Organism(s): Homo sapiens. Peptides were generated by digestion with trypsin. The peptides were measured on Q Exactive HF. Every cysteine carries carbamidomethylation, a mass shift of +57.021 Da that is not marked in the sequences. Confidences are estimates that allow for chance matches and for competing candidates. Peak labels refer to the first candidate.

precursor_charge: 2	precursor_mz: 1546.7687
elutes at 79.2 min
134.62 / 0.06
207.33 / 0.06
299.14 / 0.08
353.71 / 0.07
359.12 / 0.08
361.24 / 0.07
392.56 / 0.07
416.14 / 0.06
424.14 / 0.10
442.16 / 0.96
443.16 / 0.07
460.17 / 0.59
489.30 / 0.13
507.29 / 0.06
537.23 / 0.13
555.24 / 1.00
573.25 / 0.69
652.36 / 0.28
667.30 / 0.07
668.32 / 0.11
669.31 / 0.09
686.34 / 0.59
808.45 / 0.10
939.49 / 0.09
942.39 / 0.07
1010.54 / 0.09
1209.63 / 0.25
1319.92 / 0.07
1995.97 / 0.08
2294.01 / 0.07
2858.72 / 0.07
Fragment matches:
ion	m/z
y3	361.24
y5	489.30
y6	652.36
y8	808.45
y9	939.49
y10	1010.54
y12	1209.63
y20	1995.97
b3	359.12
b4	460.17
b5	573.25
b6	686.34
b4-H2O	442.16
b5-H2O	555.24
b6-H2O	668.32
b6-NH3	669.31
Putative peptide: (+42.01)-DSNTILLPSNPGDVTSMVAQAMGVYGALTK (prob. 0.40)
Precursor neutral mass: 3091.523 Da